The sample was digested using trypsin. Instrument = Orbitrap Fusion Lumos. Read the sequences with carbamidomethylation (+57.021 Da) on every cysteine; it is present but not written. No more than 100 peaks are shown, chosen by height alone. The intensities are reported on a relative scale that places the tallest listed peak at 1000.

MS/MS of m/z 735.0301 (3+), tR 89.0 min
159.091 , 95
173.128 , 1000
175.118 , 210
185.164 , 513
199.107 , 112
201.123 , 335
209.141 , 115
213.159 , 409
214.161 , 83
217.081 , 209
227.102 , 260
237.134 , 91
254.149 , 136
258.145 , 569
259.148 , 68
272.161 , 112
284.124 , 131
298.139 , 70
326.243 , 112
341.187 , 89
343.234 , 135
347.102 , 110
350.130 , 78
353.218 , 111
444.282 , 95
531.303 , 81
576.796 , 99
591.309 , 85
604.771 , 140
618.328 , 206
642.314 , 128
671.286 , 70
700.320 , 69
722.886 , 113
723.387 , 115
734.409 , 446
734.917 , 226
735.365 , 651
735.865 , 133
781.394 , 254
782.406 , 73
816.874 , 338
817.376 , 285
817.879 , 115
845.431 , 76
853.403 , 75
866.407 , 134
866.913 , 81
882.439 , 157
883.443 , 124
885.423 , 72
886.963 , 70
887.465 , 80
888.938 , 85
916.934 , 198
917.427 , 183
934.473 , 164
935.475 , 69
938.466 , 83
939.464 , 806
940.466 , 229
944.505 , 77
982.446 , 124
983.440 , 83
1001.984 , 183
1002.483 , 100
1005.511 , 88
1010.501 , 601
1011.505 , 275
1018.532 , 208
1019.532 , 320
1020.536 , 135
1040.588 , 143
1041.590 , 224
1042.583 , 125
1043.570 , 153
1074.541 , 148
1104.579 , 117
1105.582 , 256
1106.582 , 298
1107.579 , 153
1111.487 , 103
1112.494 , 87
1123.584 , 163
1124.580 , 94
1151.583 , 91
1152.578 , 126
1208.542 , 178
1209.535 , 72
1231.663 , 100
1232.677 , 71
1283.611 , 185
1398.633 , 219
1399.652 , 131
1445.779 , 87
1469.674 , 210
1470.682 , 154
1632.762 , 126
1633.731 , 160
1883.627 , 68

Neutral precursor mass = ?
Mass (neutral) 2202.068 Da, computed as (m/z − 1.00728) × 3.

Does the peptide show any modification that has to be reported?
No, none.

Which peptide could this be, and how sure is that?
SLGLTVYADCLAGTYSGGNKR
ID confidence: 0.99

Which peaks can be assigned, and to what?
175.118 → y1
531.303 → y5
618.328 → y6
781.394 → y7
882.439 → y8
939.464 → y9
1010.501 → y10
1123.584 → y11
1283.611 → y12
642.314 → y12 2+
1398.633 → y13
1469.674 → y14
816.874 → y15 2+
866.407 → y16 2+
916.934 → y17 2+
1001.984 → y19 2+
201.123 → b2
258.145 → b3
1105.582 → y11-H2O
353.218 → b4-H2O
173.128 → a2
254.149 → int. GLT-H2O
272.161 → int. GLT
347.102 → int. ADC
259.148 → b3 13C
817.376 → y15 2+ 13C
817.879 → y15 2+ 13C2
866.913 → y16 2+ 13C
883.443 → y8 13C
940.466 → y9 13C
1002.483 → y19 2+ 13C
1011.505 → y10 13C
1106.582 → y11-H2O 13C
1107.579 → y11-H2O 13C2
1124.580 → y11 13C
1470.682 → y14 13C